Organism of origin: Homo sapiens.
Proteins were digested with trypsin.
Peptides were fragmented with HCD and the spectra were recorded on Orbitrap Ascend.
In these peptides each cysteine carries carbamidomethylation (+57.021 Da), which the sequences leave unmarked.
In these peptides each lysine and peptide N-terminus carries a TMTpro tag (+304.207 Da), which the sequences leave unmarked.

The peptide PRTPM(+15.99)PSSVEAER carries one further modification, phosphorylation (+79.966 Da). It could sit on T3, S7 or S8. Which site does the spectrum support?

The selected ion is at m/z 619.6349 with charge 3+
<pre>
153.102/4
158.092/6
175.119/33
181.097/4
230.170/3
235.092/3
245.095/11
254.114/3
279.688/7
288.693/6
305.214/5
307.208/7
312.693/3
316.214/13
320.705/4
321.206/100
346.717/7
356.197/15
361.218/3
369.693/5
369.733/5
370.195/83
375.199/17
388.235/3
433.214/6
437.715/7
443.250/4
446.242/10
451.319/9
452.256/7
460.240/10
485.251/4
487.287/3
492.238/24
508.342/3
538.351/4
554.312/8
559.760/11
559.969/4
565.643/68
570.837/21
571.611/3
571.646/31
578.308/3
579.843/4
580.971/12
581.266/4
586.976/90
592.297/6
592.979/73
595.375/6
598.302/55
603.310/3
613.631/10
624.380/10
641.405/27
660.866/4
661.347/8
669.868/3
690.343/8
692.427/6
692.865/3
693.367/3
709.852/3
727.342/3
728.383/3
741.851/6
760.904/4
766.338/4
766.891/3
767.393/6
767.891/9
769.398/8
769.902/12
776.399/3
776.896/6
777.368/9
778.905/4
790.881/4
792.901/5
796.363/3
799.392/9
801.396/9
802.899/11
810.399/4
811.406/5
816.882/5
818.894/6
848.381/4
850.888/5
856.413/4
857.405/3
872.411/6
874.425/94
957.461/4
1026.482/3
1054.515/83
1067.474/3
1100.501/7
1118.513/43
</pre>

PRT(+79.97)PM(+15.99)PSSVEAER, with T3 as the site. Ion evidence (b3(2+) at 370.195, y8 at 874.425 and y10 at 1118.513) fits T3, not S7. Supporting ion data: b3(2+) at 370.195, y8 at 874.425 and y10 at 1118.513. Fit: T3, not S8.

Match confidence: confident
Peaks accounted for:
175.119	y1 +R
375.199	y3 +AE
603.310	y5 +VE
690.343	y6 +S
777.368	y7 +S
874.425	y8 +P
437.715	y8(2+)
1118.513	y10 +PM(+15.99)
559.760	y10(2+)
279.688	b2(2+) +PR
370.195	b3(2+) +T(+79.97)
492.238	b5(2+) +PM(+15.99)
741.851	b10(2+)
158.092	y1-17
856.413	y8-18
857.405	y8-17
957.461	y9-64
1054.515	y10-64
1100.501	y10-18
641.405	b3-98
321.206	b3-98(2+)
369.733	b4-98(2+)
443.250	b5-98(2+)
692.865	b10-98(2+)
728.383	b11-98(2+)
792.901	b12-98(2+)
586.976	precursor-98(3+)
598.302	precursor-64(3+)
613.631	precursor-18(3+)
245.095	PM(+15.99) internal
305.214	cleaved tag
693.367	b10-98(2+)+i